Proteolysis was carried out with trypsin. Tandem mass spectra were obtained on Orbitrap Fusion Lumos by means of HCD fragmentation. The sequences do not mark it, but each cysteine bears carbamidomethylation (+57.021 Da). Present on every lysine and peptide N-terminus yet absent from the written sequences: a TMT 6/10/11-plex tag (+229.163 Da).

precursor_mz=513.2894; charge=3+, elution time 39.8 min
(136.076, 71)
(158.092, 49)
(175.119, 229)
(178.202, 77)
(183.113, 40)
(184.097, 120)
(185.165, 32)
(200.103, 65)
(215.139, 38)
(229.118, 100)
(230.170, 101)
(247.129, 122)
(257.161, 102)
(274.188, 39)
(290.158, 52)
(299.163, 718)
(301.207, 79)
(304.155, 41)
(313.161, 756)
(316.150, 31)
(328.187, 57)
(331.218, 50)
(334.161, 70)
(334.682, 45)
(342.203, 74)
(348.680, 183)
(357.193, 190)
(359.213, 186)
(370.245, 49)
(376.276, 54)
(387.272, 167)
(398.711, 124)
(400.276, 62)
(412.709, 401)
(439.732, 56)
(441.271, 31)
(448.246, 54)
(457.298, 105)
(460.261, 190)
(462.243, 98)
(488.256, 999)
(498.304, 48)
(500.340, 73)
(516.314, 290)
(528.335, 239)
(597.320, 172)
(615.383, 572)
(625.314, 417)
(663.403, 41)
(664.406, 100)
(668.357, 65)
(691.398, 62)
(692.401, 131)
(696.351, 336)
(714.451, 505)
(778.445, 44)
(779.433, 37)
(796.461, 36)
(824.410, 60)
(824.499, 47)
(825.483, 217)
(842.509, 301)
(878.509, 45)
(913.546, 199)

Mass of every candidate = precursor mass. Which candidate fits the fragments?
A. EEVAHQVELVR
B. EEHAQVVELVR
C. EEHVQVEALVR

The answer is B.

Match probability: 99%
Identified fragments: y1-NH3 (158.092), y1 (175.119), int(AQ) (200.103), int(VE) (229.118), intact tag (230.170), y2-NH3 (257.161), y2 (274.188), b3-H2O++ (304.155), b3++ (313.161), int(VVE) (328.187), a1 (331.218), int(VEL) (342.203), b4++ (348.680), b1 (359.213), y3-NH3 (370.245), y3 (387.272), b5++ (412.709), int(VVEL) (441.271), a2 (460.261), b6++ (462.243), b2 (488.256), y4-H2O (498.304), y4 (516.314), a3 (597.320), y5 (615.383), b3 (625.314), a4 (668.357), b4 (696.351), y6 (714.451), b5 (824.410), y7-H2O (824.499), y7-NH3 (825.483), y7 (842.509), y8 (913.546)